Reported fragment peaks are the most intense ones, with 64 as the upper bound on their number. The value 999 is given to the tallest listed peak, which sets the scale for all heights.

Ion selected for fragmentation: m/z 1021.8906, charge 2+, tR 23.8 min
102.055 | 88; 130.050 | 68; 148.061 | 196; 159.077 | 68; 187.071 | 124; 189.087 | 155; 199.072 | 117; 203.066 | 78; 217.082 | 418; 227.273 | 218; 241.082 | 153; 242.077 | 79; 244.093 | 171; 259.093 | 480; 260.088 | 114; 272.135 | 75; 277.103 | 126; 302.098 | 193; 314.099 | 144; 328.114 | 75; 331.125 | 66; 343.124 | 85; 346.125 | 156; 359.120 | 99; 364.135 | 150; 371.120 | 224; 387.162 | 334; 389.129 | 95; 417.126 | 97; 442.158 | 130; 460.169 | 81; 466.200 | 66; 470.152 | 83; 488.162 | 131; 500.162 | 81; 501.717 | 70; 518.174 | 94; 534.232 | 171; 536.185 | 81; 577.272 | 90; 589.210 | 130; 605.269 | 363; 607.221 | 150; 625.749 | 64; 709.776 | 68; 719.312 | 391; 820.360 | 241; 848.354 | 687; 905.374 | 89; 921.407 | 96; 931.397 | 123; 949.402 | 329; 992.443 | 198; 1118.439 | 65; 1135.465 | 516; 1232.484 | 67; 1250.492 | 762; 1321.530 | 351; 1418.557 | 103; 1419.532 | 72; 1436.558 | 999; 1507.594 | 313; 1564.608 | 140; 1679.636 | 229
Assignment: RDDFANETADDADAGDSEE (prob. 0.99)
PTMs: none; Molecular formula: C79H115N23O41; Precursor mass error: +2.2 ppm; Intensity explained: 85%; Backbone bonds with an ion: 16 of 18; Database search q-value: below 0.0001; Observed mass: 2041.767 Da; Stretches of unproven order: R1-D2, A9-D10
Peak annotations: 1436.558 = b13+ | 1250.492 = b11+ | 848.354 = b7+ | 1135.465 = b10+ | 259.093 = y2-H2O+ | 217.082 = internal SE | 719.312 = b6+ | 605.269 = b5+ | 1321.530 = b12+ | 387.162 = b3+ | 949.402 = b8+ | 1507.594 = b14+ | 820.360 = a7+ | 1679.636 = b16+ | 148.061 = y1+ | 302.098 = internal ADD | 244.093 = internal NE | 534.232 = b4+ | 346.125 = y3-H2O+ | 189.087 = internal SE-CO | 607.221 = y6+ | 364.135 = y3+ | 1564.608 = b15+ | 589.210 = y6-H2O+ | 277.103 = y2+ | 187.071 = internal AD | 931.397 = b8-H2O+ | 199.072 = internal SE-H2O | 260.088 = internal GDS | 1418.557 = b13-H2O+ | 359.120 = internal DAGD | 417.126 = internal DDAD | 921.407 = a8+ | 389.129 = internal GDSE | 518.174 = y5-H2O+ | 577.272 = a5+ | 102.055 = immonium E | 536.185 = y5+ | 242.077 = internal GDS-H2O | 203.066 = internal DS | 272.135 = b2+ | 1419.532 = b13-NH3+ | 501.717 = b9-H2O++ | 159.077 = internal AD-CO | 130.050 = y1-H2O+ | 709.776 = b13-H2O++ | 1232.484 = b11-H2O+ | 331.125 = internal AGDS | 1118.439 = b10-NH3+ | 625.749 = b11++

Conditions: Protein digestion was performed with trypsin. The spectra were recorded with HCD fragmentation.